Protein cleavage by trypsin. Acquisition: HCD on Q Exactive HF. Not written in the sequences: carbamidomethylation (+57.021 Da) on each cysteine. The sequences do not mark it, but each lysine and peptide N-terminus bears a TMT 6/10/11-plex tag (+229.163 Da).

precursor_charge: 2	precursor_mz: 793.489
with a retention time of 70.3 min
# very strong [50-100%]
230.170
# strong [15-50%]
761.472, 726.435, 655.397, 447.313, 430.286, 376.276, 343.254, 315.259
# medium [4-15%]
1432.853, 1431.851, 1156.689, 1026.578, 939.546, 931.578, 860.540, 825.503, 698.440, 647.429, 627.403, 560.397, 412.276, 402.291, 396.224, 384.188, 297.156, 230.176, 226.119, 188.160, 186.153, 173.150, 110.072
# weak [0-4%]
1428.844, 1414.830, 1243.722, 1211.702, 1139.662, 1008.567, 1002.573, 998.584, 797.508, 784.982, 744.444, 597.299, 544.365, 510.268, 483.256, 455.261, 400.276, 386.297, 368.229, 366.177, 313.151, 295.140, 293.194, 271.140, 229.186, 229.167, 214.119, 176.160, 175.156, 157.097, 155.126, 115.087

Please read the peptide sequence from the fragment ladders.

The precursor has m/z 793.489 and charge 2+, which gives a neutral mass of 1584.963 Da.

y series | from C-terminus | start H2O + H+ (19.018):
y1 376.276: +357.258 = K(+229.16)
y2 447.313: +71.037 = A
y3 560.397: +113.084 = L/I
y4 647.429: +87.032 = S
y5 761.472: +114.043 = N
y6 860.540: +99.068 = V
y7 931.578: +71.038 = A
y9 1156.689: +225.111 = possibly P + Q (order not shown)
y10 1243.722: +87.033 = S
MH+ minus the last y ion: 342.25 = L/I with the terminal +229.16

b ions in order from the N-terminus, measured from a proton (1.007):
b1 343.254: +342.247 = L/I with the terminal +229.16
b2 430.286: +87.032 = S
b4 655.397: +225.111 = possibly P + Q (order not shown)
b5 726.435: +71.038 = A
b6 825.503: +99.068 = V
b7 939.546: +114.043 = N
b8 1026.578: +87.032 = S
b9 1139.662: +113.084 = L/I
Subtracting water and the last b ion from MH+: 428.30 = possibly A + K(+229.16) (order not shown)

Sequence with mass gaps: LS[gap 225.111]AVNSLAK. Leu and Ile weigh the same, so both are written L.

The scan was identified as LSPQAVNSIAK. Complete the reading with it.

PQ accounts for the 225.111 gap (calc. 225.111).
Peptide mass: 1584.960 Da (calculated).

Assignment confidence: 0.99
Fragment ions: 230.170 (cleaved tag) | 343.254 (b1) | 430.286 (b2) | 447.313 (y2) | 315.259 (a1) | 376.276 (y1) | 761.472 (y5) | 726.435 (b5) | 655.397 (b4) | 402.291 (a2) | 297.156 (int. PQA) | 226.119 (int. PQ) | 647.429 (y4) | 1156.689 (y9) | 698.440 (a5) | 825.503 (b6) | 560.397 (y3) | 860.540 (y6) | 939.546 (b7) | 931.578 (y7) | 1026.578 (b8) | 384.188 (int. SPQA) | 627.403 (a4) | 396.224 (int. PQAV) | 412.276 (b2-H2O) | 1243.722 (y10) | 1139.662 (b9) | 744.444 (y5-NH3) | 797.508 (a6) | 597.299 (int. PQAVNS) | 313.151 (int. SPQ) | 510.268 (int. PQAVN) | 214.119 (int. VN) | 1008.567 (b8-H2O) | 998.584 (a8) | 295.140 (int. SPQ-H2O) | 784.982 (parent-NH3++)